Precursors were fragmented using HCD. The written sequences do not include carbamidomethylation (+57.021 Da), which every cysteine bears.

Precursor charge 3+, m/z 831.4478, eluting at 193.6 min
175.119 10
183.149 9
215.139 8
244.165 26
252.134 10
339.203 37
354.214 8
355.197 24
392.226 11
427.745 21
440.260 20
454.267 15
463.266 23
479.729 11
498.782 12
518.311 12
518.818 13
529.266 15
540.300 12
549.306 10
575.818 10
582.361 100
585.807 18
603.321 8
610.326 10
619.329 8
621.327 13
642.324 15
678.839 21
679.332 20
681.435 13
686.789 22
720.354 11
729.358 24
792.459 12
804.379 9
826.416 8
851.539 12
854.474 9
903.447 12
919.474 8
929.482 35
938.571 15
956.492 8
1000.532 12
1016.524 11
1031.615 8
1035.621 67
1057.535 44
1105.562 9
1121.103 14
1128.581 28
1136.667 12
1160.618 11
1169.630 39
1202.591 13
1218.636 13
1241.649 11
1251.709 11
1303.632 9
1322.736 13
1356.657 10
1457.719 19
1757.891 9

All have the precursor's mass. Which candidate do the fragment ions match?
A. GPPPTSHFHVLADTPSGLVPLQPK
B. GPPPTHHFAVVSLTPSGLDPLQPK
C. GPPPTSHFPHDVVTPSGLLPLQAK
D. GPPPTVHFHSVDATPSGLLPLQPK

A
Matches (b and y ions) = 23 for A, 5 for B, 3 for C and 8 for D.

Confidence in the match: 0.99
Ion assignments:
* 244.165 = y(2)+
* 252.134 = b(3)+
* 339.203 = PLQ internal
* 354.214 = y(3)-H2O+
* 355.197 = y(3)-NH3+
* 454.267 = PSGLV internal
* 479.729 = b(9)++
* 518.311 = y(10)++
* 518.818 = y(10)++ 13C
* 529.266 = b(10)++
* 582.361 = y(5)+
* 585.807 = b(11)++
* 621.327 = b(12)++
* 678.839 = b(13)++
* 681.435 = y(6)+
* 720.354 = b(14)-H2O++
* 729.358 = b(14)++
* 851.539 = y(8)+
* 938.571 = y(9)+
* 1035.621 = y(10)+
* 1057.535 = b(10)+
* 1121.103 = y(21)++
* 1136.667 = y(11)+
* 1160.618 = y(22)-H2O++
* 1169.630 = y(22)++
* 1241.649 = b(12)+
* 1251.709 = y(12)+
* 1322.736 = y(13)+
* 1356.657 = b(13)+
* 1457.719 = b(14)+